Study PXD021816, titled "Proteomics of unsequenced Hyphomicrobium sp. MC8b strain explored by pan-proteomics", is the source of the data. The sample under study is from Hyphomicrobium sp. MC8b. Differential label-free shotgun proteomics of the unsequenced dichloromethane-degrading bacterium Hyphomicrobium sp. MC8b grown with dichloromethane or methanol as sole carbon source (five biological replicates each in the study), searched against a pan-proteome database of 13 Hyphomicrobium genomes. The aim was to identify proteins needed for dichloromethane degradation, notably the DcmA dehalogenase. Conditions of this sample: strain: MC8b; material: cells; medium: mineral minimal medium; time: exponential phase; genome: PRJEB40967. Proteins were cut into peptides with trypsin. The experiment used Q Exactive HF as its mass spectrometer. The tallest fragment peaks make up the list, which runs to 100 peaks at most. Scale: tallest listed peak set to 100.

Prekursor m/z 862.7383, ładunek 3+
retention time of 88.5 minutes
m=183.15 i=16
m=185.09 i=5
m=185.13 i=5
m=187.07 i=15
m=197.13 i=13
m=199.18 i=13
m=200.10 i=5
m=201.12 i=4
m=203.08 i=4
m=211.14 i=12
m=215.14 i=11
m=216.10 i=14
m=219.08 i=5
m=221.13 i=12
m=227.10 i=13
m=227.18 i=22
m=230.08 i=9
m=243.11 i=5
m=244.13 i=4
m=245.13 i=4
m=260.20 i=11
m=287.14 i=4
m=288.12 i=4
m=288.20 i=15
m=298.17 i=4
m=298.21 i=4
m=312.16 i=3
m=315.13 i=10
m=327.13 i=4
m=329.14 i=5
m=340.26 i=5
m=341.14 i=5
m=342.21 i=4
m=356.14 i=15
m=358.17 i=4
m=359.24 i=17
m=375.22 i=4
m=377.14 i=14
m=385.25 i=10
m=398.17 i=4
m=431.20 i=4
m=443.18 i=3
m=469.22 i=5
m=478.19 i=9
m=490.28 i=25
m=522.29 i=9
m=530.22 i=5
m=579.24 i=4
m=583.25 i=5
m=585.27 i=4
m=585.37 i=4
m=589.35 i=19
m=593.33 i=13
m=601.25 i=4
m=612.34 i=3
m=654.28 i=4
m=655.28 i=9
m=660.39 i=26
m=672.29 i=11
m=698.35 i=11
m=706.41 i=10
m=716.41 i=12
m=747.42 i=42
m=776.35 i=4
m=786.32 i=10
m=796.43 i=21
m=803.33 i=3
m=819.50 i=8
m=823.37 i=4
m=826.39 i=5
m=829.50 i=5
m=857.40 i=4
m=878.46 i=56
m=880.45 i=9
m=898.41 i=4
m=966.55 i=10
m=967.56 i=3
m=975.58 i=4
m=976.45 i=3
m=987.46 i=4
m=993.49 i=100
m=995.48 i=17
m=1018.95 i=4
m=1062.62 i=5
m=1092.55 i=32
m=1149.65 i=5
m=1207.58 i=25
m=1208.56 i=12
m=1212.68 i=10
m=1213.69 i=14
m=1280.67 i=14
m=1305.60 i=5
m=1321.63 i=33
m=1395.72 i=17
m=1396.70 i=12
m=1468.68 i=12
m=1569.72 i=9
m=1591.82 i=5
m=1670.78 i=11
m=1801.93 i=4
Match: DAQNTAAMLTTFNDVDMSAVMALR [0.99]
PTMs: none
Formula: C107H176N30O38S3
Calculated mass: 2585.1924 Da
Mass error: +0.3 ppm
Bonds covered: 20 of 23
Annotation:
ion	m/z
AL internal	185.13
b2	187.07
LT-H2O internal	197.13
AQ internal	200.10
AM internal	203.08
LT internal	215.14
NT internal	216.10
MS internal	219.08
ND internal	230.08
QN internal	243.11
TAA internal	244.13
ML internal	245.13
a3	287.14
y2	288.20
b3	315.13
NDV internal	329.14
y3-NH3	342.21
NTAA internal	358.17
y3	359.24
FND internal	377.14
TFND internal	478.19
y4	490.28
b5	530.22
b6-H2O	583.25
y5	589.35
b6	601.25
b7-H2O	654.28
b7-NH3	655.28
y6	660.39
b7	672.29
y7	747.42
b8-NH3	786.32
b8	803.33
y8	878.46
b9-H2O	898.41
y9-NH3	976.45
y9	993.49
y10	1092.55
y11	1207.58
y12	1321.63
y13	1468.68
y14	1569.72
y15	1670.78